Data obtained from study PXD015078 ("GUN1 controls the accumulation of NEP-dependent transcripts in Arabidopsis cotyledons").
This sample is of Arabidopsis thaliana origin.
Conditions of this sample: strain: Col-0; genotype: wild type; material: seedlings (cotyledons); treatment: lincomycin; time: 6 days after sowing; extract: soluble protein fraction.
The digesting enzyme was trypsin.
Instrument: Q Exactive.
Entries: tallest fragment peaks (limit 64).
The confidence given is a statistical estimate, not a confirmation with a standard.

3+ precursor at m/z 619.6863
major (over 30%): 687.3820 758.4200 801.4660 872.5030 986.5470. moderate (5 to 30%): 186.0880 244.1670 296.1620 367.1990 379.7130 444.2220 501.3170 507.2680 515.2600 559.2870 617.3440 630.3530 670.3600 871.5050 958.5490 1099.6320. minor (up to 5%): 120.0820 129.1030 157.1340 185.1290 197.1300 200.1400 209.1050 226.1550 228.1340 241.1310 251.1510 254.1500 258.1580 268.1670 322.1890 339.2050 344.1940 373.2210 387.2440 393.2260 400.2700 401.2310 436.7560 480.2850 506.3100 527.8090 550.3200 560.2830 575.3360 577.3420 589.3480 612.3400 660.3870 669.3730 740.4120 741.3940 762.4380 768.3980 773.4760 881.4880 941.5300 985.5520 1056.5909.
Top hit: [Gln->pyro-Glu]-QLAALHALANIAGETRPK, near certain
PTMs: cyclisation to pyroglutamate on the N-terminus
Elemental formula: C82H137N25O24
Monoisotopic mass: 1856.0268 Da
Precursor mass error: +5.5 ppm
Bond coverage: 12 of 17
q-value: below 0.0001
Order not shown by the fragments: Q1-A3, A7-L8, G13-E14, P17-K18
Assignments:
y1-18	129.1030
LA-28 internal	157.1340
LA internal	185.1290
AN internal	186.0880
a2	197.1300
NI-28 internal	200.1400
HA internal	209.1050
y2-18	226.1550
NI internal	228.1340
y2	244.1670
LH internal	251.1510
TR internal	258.1580
a3	268.1670
b3	296.1620
ALH internal	322.1890
a4	339.2050
y6(2+)	344.1940
b4	367.1990
y7(2+)	379.7130
AALH internal	393.2260
y3	400.2700
b9(2+)	436.7560
GETR internal	444.2220
b5	480.2850
y4	501.3170
b11(2+)	550.3200
a6	589.3480
b6	617.3440
y6-18	669.3730
y6	687.3820
y7-18	740.4120
y7-17	741.3940
y7	758.4200
a8	773.4760
b8	801.4660
y8	871.5050
b9	872.5030
a10	958.5490
y9	985.5520
b10	986.5470
y10	1056.5909
b11	1099.6320